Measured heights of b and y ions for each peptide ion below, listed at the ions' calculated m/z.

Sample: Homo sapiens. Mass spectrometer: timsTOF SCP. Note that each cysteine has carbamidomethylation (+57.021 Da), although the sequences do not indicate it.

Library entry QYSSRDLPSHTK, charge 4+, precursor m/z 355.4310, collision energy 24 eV
248.160, 51 [y2+]
285.156, 87 [y5++]
385.219, 11 [y3+]
466.193, 67 [b4+]
472.251, 100 [y4+]
564.294, 89 [y10++]
569.304, 50 [y5+]
682.388, 23 [y6+]

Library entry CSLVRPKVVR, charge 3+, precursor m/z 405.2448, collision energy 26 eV
373.256, 18 [y3+]
377.756, 53 [y6++]
427.290, 47 [y7++]
483.832, 45 [y8++]
501.351, 7 [y4+]
527.348, 7 [y9++]
598.404, 100 [y5+]

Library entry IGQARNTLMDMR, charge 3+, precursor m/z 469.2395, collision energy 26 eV
299.171, 32 [b3+]
306.159, 100 [y2+]
371.204, 53 [b7++]
421.186, 40 [y3+]
427.746, 16 [b8++]
518.755, 27 [y8++]
526.310, 36 [b5+]
552.227, 17 [y4+]
554.273, 14 [y9++]
618.303, 47 [y10++]
640.353, 28 [b6+]
646.814, 71 [y11++]
665.311, 14 [y5+]
741.400, 10 [b7+]
766.359, 27 [y6+]
854.484, 6 [b8+]